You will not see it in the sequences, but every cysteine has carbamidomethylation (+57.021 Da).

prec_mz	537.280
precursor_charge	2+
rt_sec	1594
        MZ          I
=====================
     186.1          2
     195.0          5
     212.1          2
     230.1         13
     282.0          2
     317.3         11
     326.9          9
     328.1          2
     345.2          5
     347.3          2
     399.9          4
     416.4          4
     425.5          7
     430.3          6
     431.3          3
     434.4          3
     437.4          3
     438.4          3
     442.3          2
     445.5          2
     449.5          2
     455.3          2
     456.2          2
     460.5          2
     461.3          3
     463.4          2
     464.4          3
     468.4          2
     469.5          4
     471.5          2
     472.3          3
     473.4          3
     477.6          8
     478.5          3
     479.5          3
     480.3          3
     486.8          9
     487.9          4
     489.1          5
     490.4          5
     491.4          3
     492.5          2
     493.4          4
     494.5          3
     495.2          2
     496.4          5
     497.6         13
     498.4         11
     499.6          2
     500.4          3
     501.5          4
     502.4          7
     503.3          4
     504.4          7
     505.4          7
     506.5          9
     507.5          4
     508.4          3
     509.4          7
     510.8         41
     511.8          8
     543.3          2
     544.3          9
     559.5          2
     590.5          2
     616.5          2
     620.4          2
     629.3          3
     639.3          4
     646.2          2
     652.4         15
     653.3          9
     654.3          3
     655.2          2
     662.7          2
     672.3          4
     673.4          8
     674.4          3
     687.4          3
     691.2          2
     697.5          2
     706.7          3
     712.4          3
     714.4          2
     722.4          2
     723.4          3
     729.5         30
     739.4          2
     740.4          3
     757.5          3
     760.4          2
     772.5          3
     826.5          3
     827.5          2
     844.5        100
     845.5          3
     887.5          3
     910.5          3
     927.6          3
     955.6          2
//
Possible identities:
1) TQDGQNIGIK (confidence 0.99)
PTMs: none | Molecular formula: C44H76N14O17 | Monoisotopic mass: 1072.5513 Da | Explained intensity: 35% | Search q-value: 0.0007 | Measured neutral mass: 1072.545 Da | Residues the ladder does not order: G4-Q5, G8-I9
Ion assignments: 230.1: b2 | 317.3: y3 | 345.2: b3 | 430.3: y4 | 486.8: y9++ | 544.3: y5 | 712.4: y7-NH3 | 729.5: y7 | 739.4: b7-H2O | 844.5: y8 | 845.5: y8 isotope | 910.5: b9-NH3 | 927.6: b9

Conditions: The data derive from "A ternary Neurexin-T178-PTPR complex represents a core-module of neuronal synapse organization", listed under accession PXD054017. Species listed for the study: Mus musculus and Rattus norvegicus. The sample: material: brain membrane fraction; treatment: affinity purification with anti-PTPRS; method: Orbitrap Elite, CID top10. The peptides result from digestion with trypsin. Fragmentation type: CID. Fragment m/z values are accurate only to about 0.5.